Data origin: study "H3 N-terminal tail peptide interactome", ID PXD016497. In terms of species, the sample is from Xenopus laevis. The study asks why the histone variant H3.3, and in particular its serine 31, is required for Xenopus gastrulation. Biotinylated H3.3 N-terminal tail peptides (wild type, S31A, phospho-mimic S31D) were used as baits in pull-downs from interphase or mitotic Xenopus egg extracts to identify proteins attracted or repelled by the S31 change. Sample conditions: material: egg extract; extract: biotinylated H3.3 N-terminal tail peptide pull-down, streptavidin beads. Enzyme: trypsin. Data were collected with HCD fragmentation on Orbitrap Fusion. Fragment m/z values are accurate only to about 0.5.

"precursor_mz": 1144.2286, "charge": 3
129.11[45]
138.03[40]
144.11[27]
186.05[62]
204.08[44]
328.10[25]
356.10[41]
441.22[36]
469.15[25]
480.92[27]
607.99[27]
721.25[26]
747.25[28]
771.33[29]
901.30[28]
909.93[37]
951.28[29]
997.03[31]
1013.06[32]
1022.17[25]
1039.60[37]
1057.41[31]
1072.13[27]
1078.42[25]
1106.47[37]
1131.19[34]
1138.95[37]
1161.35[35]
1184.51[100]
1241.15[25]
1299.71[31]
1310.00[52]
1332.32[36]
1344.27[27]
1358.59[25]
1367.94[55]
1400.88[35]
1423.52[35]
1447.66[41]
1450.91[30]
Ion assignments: y_5 at 607.99; y_6 +I at 721.25; y_10 at 1184.51; y_15²⁺ at 901.30; y_17²⁺ +IY at 1039.60; y_23²⁺ at 1332.32; y_24²⁺ +A at 1367.94; b_2 +AG at 129.11; b_3 +G at 186.05; b_5 +LG at 356.10; b_6 +I at 469.15; b_24²⁺ at 1241.15; a_5 at 328.10
Peptide candidates: {"AGGLGINLATADTVVIYDSDWNPHNDIQAFSR": "highly likely"}
Formula: C151H228N42O50; Monoisotopic mass: 3429.6589 Da; Cleavages seen: 12 of 31; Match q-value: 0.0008; Order not shown by the fragments: A1-G2, L4-G5, N7-L8, T10-V15, I16-Y17, D18-N22, P23-H24, N25-D26, Q28-R32